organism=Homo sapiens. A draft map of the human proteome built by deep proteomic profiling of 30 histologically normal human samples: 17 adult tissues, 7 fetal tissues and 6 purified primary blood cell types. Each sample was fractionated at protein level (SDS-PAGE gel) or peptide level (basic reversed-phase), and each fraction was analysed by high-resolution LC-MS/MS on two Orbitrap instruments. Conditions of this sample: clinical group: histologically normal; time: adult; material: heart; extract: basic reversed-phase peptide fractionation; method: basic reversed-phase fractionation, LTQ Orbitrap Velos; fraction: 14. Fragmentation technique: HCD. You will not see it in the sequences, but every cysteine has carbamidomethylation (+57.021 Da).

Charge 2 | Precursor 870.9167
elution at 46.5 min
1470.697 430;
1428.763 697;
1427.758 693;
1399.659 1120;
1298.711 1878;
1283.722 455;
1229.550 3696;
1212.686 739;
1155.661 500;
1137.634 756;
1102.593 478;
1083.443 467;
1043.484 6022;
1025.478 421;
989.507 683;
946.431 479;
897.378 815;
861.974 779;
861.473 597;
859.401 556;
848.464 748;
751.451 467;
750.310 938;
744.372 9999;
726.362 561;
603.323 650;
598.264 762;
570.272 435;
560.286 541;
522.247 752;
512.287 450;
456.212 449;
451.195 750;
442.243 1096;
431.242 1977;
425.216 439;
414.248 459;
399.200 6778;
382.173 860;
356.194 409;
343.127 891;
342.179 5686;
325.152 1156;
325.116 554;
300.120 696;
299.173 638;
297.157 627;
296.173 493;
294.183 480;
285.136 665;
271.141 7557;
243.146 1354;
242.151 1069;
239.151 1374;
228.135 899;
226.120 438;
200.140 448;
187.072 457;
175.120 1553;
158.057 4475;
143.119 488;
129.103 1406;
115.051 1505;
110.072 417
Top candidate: (+43.01)-NLAGIGEPSDPSEHFK - 99%
Theoretical neutral mass: 1739.8115 Da
Mass error: +4.2 ppm
Backbone bonds with an ion: 12 of 15
Source protein: Myomesin-2 (MYOM2, P54296)
Location: 789-804
Measured neutral mass: 1739.819 Da
Residues the ladder does not order: G6-E7, P11-S12, F15-K16
Peak identities:
- y6, 744.372
- b2, 271.141
- b4, 399.200
- y9, 1043.484
- b3, 342.179
- b1, 158.057
- y11, 1229.550
- y3, 431.242
- y1-H2O, 129.103
- a2, 243.146
- b3-NH3, 325.152
- y13, 1399.659
- int LAG, 242.151
- int GIG, 228.135
- b4-NH3, 382.173
- int PSEHF, 598.264
- y9++, 522.247
- int PSEH, 451.195
- int PSD, 300.120
- int HF, 285.136
- int AGIG, 299.173
- y6-H2O, 726.362
- y7, 859.401
- y4, 560.286
- y2, 294.183
- y8, 946.431
- int GE, 187.072
- b5, 512.287
- y14, 1470.697
- y9-H2O, 1025.478
- H immonium, 110.072